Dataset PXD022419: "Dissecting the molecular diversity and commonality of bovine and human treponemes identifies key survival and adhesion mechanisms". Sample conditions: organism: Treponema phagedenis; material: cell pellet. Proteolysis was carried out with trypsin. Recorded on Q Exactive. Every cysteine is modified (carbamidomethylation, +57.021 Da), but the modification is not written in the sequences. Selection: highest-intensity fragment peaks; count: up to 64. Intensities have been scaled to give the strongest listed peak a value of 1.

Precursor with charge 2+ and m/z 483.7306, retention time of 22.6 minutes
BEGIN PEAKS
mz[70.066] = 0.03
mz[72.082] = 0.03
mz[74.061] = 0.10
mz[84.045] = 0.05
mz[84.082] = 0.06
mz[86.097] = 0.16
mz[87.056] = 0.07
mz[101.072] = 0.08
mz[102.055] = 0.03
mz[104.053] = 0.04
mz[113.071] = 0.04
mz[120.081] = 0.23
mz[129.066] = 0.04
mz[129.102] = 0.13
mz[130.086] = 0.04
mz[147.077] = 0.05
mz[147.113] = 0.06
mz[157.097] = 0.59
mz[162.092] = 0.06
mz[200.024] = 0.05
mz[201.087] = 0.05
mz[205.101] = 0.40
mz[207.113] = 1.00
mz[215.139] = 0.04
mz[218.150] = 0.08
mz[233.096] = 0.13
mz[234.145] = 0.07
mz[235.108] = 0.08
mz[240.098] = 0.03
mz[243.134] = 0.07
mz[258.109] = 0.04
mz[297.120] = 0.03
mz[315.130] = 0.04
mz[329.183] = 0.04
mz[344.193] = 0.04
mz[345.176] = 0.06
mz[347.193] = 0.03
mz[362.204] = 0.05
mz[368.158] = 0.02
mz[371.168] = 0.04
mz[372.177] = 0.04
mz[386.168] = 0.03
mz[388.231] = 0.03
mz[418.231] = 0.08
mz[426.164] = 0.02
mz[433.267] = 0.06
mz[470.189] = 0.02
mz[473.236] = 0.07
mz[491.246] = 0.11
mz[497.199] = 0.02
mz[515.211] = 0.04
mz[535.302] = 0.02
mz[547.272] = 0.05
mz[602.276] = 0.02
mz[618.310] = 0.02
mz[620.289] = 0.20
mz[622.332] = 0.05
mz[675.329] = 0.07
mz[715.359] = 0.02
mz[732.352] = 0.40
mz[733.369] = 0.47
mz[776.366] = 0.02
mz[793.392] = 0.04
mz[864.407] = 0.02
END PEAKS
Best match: SFGGAEAEAK (confidence 0.99)
PTMs: none | Chemical formula: C41H63N11O16 | Monoisotopic mass: 965.4454 Da | Mass error: +1.3 ppm | Matched intensity: 41% | Cleavages seen: 8 of 9 | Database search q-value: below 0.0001 | Source protein: Cyclic nucleotide-binding domain protein (FUT82_12820, A0A0B7H2L8) | Measured neutral mass: 965.447 Da | Stretches of unproven order: S1-F2
Peaks accounted for: immonium E-18 84.045, immonium K-17 84.082, immonium E 102.055, immonium F 120.081, y1-18 129.102, y1-17 130.086, y1 147.113, a2 207.113, y2 218.150, b2 235.108, internal-GAE-18 240.098, internal-GAE 258.109, internal-GGAE 315.130, y3-18 329.183, y3 347.193, y4 418.231, y5 547.272, y6 618.310, y7 675.329, y8 732.352